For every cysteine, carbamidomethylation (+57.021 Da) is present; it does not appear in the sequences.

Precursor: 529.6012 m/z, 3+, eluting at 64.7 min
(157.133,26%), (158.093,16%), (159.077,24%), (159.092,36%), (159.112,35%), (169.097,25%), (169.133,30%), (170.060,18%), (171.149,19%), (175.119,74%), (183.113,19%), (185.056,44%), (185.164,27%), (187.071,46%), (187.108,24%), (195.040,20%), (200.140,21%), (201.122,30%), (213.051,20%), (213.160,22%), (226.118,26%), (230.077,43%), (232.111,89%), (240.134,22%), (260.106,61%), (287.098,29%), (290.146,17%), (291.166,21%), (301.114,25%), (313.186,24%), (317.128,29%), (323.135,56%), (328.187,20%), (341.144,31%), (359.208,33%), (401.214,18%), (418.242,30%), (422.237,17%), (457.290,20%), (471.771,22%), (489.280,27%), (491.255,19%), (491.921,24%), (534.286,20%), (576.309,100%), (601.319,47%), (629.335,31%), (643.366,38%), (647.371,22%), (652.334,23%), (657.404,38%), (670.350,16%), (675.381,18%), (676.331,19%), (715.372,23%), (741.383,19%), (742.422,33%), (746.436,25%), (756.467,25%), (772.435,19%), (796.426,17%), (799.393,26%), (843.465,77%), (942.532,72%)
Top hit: DNGVCVVTLNRPDK
Certainty: 0.99
Mods: only the fixed ones | Molecular formula: C65H111N21O23S | Calculated mass: 1585.7882 Da | Backbone bonds with an ion: 7 of 13 | Protein: Methylthioacryloyl-CoA hydratase (dmdD, Q5LLW6) | Taxon: Ruegeria pomeroyi | Residues whose order the peaks leave open: D1-N2, C5-V6, N10-K14
Peak identities:
* 213.051 = b_2-NH3
* 230.077 = b_2
* 287.098 = b_3
* 317.128 = internal GVC
* 422.237 = y_7^2+
* 471.771 = y_8^2+
* 601.319 = y_10^2+
* 629.335 = y_5
* 742.422 = y_6
* 843.465 = y_7
* 942.532 = y_8
Further peaks fit a co-eluting peptide: VSLQTSGGSPVSAATAR, charge 3, m/z 530.28; its peaks: y_1 175.119, b_2 187.108, y_4 418.242, y_5 489.280, y_6 576.309, y_7 675.381, y_8 772.435

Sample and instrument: The study covers Alteromonas macleodii and Ruegeria pomeroyi DSS-3. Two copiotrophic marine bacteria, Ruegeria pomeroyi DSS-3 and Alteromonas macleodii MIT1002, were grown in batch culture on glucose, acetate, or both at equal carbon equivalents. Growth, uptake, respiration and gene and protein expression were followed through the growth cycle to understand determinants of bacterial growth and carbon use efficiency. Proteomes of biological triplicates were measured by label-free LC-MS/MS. Digested with trypsin. MS used: Orbitrap Fusion.